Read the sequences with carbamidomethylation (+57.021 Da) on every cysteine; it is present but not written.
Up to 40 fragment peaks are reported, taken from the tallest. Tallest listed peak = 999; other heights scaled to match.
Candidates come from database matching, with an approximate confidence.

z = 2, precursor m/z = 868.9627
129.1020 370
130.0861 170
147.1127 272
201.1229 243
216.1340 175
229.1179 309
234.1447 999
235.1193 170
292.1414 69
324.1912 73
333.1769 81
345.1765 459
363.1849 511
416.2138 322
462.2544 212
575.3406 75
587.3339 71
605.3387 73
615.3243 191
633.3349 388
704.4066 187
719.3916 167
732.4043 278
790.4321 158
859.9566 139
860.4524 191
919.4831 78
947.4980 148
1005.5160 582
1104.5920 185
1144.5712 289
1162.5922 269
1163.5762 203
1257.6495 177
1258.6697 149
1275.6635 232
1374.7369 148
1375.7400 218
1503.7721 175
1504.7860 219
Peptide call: EVLGPHVSQAGSLVESK, very high
PTMs: none
Monoisotopic mass: 1735.9105 Da
Mass error: +0.2 ppm
Taxon: Helicobacter pylori
Precursor neutral mass: 1735.911 Da
Peaks accounted for:
129.1020  y1-H2O
130.0861  y1-NH3
147.1127  y1
201.1229  a2
216.1340  y2-H2O
229.1179  b2
234.1447  y2
235.1193  int PH
292.1414  int GPH
324.1912  b3-H2O
345.1765  y3-H2O
363.1849  y3
462.2544  y4
575.3406  y5
605.3387  a6
615.3243  b6-H2O
633.3349  b6
704.4066  a7
719.3916  y7
732.4043  b7
790.4321  y8
859.9566  precursor-H2O++
860.4524  precursor-NH3++
947.4980  b9
1005.5160  y10
1104.5920  y11
1144.5712  b12-H2O
1162.5922  b12
1257.6495  b13-H2O
1275.6635  b13
1374.7369  b14
1375.7400  b14 isotope
1503.7721  b15
1504.7860  b15 isotope

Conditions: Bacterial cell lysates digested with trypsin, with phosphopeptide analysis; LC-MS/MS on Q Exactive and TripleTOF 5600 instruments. Proteins were digested with trypsin.